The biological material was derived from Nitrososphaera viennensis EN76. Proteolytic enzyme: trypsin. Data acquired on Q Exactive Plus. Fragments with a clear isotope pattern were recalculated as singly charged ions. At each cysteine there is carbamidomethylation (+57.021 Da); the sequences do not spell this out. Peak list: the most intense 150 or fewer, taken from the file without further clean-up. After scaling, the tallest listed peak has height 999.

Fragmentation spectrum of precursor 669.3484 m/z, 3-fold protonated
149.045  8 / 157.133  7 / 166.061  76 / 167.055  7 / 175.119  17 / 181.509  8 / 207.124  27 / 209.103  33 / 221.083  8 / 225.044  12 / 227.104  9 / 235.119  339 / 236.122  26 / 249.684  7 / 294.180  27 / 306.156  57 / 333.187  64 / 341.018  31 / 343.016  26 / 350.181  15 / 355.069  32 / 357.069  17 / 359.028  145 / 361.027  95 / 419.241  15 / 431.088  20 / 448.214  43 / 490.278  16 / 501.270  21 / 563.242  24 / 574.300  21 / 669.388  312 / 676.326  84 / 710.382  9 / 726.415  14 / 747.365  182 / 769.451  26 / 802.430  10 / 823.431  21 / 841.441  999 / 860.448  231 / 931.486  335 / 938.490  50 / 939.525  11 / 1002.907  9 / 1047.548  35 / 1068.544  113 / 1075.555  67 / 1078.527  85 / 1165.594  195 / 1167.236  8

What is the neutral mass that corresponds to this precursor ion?
2005.023 Da, where the mass equals 3 times (m/z − 1.00728).

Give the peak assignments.
175.119 (y1); 207.124 (internal PH-CO); 209.103 (internal HA); 235.119 (internal PH); 236.122 (internal PH isotope); 306.156 (internal PHA); 333.187 (y3); 419.241 (internal PHAL); 448.214 (y4); 490.278 (internal PHALA); 563.242 (y5); 574.300 (y11-H2O++); 676.326 (y6); 726.415 (b6); 747.365 (y7); 823.431 (b7-H2O); 841.441 (b7); 860.448 (y8); 931.486 (y9); 938.490 (b8); 1068.544 (y10); 1075.555 (b9); 1165.594 (y11)

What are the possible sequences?
1. EIIRVDDPHALAIDDASR, probability 99%